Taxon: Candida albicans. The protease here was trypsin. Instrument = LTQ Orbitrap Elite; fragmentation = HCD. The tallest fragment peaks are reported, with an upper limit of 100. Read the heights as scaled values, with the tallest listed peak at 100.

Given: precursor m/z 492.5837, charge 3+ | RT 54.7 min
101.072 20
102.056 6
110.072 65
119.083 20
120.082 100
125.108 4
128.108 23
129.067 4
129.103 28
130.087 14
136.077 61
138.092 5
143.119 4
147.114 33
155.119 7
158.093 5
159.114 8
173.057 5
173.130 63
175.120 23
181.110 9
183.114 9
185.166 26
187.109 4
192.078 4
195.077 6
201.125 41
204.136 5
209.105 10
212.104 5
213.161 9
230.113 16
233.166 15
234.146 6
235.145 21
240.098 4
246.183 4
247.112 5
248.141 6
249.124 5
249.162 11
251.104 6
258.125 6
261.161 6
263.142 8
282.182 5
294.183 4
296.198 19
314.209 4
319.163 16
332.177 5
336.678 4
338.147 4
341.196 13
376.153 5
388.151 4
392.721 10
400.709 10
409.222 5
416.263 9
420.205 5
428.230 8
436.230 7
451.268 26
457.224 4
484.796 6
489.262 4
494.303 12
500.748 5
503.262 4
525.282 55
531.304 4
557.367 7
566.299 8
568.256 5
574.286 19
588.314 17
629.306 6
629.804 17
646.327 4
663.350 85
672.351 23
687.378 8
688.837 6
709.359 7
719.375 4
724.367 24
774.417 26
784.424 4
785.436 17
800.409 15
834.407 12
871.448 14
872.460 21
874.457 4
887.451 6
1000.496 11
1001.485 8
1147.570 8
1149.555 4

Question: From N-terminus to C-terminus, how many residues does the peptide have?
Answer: It has 12 residues.

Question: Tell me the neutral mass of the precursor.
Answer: Mass (neutral) 1474.729 Da, computed as (m/z − 1.00728) × 3.

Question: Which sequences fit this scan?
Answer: VTQFEAHPDYIR, probability 99%

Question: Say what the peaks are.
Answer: y1 +R at 175.120, y3 +YI at 451.268, y4 +D at 566.299, y5 +P at 663.350, y5 2+ at 332.177, y6 +H at 800.409, y6 2+ at 400.709, y7 +A at 871.448, y7 2+ at 436.230, y8 +E at 1000.496, y8 2+ at 500.748, y9 +F at 1147.570, y9 2+ at 574.286, y11 2+ +TQ at 688.837, b2 +VT at 201.125, y1-NH3 at 158.093, y5-NH3 at 646.327, y10-H2O 2+ at 629.306, y10-NH3 2+ at 629.804, b2-H2O at 183.114, a2 at 173.130, internal AH-CO at 181.110, internal AH at 209.105, internal TQ-H2O at 212.104, internal TQ at 230.113, internal EAH at 338.147, internal PDY at 376.153, imm Q at 101.072, imm E at 102.056, imm H at 110.072, imm F at 120.082, imm Y at 136.077
Looks chimeric with: LSLFPSHGK (2+), giving y1 at 147.114, y2 at 204.136, b3 at 314.209, y3 at 341.196, y4 at 428.230, y5 at 525.282, y6 at 672.351, y7 at 785.436